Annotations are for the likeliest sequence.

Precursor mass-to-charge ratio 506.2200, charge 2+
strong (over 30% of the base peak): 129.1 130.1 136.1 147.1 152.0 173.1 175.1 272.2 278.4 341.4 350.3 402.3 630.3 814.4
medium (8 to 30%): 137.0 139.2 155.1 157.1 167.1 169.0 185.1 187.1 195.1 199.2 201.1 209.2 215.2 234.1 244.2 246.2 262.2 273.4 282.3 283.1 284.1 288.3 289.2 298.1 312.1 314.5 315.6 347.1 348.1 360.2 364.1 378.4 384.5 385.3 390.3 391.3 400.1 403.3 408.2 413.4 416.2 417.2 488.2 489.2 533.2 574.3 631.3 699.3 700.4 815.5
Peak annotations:
- 175.1: y1 +R
- 289.2: y2 +N
- 402.3: y3 +L
- 533.2: y4 +M
- 630.3: y5 +P
- 215.2: b2 +VD
- 157.1: y1-18
- 272.2: y2-17
- 699.3: y6-98
- 350.3: y6-98^2
- 814.4: y7-98
- 284.1: b3-98
- 364.1: b3-18
- 187.1: a2
- 631.3: y5 isotope
- 815.5: y7-98 isotope
Candidates:
1. VDS[Phospho]PMLNR [0.99]
PTMs: phosphorylation on S3 | Calculated monoisotopic mass: 1010.4256 Da | Precursor error: -0.2 ppm

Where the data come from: The sample was obtained from Mus musculus. These spectra were measured on Orbitrap Fusion Lumos. Low-resolution MS/MS; allow 0.5 m/z on fragment masses.